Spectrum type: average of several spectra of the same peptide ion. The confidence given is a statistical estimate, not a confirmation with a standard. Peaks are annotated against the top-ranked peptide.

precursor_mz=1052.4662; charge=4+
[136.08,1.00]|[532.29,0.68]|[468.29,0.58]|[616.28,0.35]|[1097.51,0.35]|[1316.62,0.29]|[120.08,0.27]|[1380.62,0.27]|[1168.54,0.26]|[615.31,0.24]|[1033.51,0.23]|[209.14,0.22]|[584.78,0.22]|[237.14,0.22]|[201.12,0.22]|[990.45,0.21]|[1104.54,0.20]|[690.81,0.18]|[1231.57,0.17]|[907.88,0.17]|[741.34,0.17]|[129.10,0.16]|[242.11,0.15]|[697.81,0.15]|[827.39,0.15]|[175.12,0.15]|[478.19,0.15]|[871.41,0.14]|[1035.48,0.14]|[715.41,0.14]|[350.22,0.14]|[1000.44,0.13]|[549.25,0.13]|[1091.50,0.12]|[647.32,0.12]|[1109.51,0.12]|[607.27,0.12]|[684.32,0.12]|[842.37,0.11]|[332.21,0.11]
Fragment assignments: 120.08 imm. F | 136.08 imm. Y | 175.12 y1 | 201.12 b2 | 468.29 y4-CH4SO | 532.29 y4 | 549.25 y9++ | 584.78 y10++ | 616.28 b6 | 647.32 y5 | 690.81 y12++ | 741.34 y13++ | 842.37 y15++ | 871.41 y7 | 907.88 y16++ | 1000.44 y8 | 1033.51 y9-CH4SO | 1035.48 y19++ | 1097.51 y9 | 1104.54 y10-CH4SO | 1168.54 y10 | 1316.62 y12-CH4SO | 1380.62 y12
Best match: VTGDKN[Deamidated]PDYTGTYVFTN[Deamidated]DFAALMSDTPDAPESHDPLM[Oxidation]R (strong)
Modified residues: deamidation on N6, deamidation on N17 and oxidation on M37
Cleavages seen: 14 of 37
Protein: Galactose-1-phosphate uridylyltransferase (galT, P09148)
Residues: 61-98
Taxon: Escherichia coli
Stretches of unproven order: V1-T2, G3-N6, P7-F19, A20-L22, S24-D25, P27-D28, S32-H33, P35-M37

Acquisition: Taxonomy: Escherichia coli. The fragments were produced by HCD.